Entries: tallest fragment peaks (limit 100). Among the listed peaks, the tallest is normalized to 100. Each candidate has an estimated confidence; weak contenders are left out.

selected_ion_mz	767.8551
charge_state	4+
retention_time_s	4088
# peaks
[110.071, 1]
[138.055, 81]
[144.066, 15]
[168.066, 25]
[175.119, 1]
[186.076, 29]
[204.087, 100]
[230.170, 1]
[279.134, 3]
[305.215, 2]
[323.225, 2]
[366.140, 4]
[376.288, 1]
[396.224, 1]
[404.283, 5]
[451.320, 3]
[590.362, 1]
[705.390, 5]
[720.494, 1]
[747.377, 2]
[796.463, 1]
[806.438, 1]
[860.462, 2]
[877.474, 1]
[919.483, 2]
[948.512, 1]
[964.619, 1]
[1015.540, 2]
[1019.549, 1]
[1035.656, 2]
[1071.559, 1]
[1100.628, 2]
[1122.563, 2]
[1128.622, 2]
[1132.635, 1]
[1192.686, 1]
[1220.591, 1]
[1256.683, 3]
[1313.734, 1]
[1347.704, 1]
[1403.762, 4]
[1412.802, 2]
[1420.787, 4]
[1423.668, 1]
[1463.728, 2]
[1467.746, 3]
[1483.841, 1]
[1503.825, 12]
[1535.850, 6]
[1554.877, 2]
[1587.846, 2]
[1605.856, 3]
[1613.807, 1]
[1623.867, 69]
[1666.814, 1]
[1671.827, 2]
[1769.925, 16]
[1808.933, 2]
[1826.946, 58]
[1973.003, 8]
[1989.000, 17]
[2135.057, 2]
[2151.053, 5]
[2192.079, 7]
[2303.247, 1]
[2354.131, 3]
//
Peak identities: 175.119 is y1 +R | 404.283 is b1 +(+304.21)-V | 590.362 is b2 +W | 705.390 is b3 +D | 806.438 is b4 +T | 877.474 is b5 +A | 948.512 is b6 +A | 1019.549 is b7 +A | 1132.635 is b8 +L | 376.288 is a1 | 138.055 is ox HexNAc fragment | 144.066 is ox HexNAc fragment | 168.066 is ox HexNAc-2H2O | 186.076 is ox HexNAc-H2O | 204.087 is ox HexNAc | 366.140 is ox HexHexNAc | 1420.787 is Y0 | 1623.867 is Y1 | 1769.925 is Y1+Fuc | 1826.946 is Y2 | 1973.003 is Y2+Fuc | 1989.000 is Y3 | 2151.053 is Y4 | 305.215 is tag ion
Shortlist:
#1 (+304.21)-VWDTAAALN(+1647.61)R - 90%
PTMs: a TMTpro tag on the N-terminus and an N-glycan of composition HexNAc5Hex3Fuc1 on N9 | Molecular formula: C121[13C]7H207N21[15N]2O62 | Error: -0.5 ppm | Bonds covered: 9 of 9 | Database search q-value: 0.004 | Protein match: Protein tweety homolog (Ttyh3, A0A0G2K0W3) | Position in protein: 136-145 | Species: Rattus norvegicus | Residues whose order the peaks leave open: none

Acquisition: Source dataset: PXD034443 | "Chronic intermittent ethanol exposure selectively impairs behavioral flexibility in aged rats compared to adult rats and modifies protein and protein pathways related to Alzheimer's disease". The sample is from Rattus norvegicus. Sample conditions: material: hippocampus; time: young adult (8 weeks old at start); tmt mix: ethanol gavage and water gavage rats; fraction: 3. The protein sample was treated with trypsin for digestion. Instrument: Q Exactive HF.